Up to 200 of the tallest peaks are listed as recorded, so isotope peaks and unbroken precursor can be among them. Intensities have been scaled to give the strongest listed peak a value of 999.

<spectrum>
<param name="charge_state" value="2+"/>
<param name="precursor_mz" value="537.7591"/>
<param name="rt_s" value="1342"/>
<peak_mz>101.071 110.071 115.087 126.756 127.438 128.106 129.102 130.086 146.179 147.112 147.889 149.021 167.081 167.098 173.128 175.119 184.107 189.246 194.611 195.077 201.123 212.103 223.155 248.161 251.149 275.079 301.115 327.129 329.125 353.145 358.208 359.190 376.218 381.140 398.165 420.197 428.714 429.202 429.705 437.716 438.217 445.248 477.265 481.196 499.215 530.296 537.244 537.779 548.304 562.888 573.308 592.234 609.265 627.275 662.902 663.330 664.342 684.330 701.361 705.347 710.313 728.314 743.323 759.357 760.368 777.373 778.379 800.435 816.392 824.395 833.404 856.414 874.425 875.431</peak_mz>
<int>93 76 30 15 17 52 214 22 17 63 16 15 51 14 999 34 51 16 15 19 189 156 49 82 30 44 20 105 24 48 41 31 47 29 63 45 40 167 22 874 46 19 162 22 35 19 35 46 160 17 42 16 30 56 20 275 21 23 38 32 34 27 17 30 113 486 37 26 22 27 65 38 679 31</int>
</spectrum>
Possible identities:
  C(+57.02)NVQQGNVR	strong
Modifications: carbamidomethylation on C1; Error: +0.0 ppm; Cleavages seen: 5 of 8; Source protein: G protein-activated inward rectifier potassium channel 3 (Kcnj9, P48543); Protein's organism: Mus musculus; Measured neutral mass: 1073.504 Da
Annotation: y1 +R = 175.119, y4 +GNV = 445.248, y5 +Q = 573.308, y6 +Q = 701.361, y7 +V = 800.435, b2 +C(+57.02)N = 275.079, y6-NH3 = 684.330, Imm-Q = 101.071

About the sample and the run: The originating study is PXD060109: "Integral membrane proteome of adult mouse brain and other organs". Source species: Mus musculus. The proteins were cleaved with trypsin.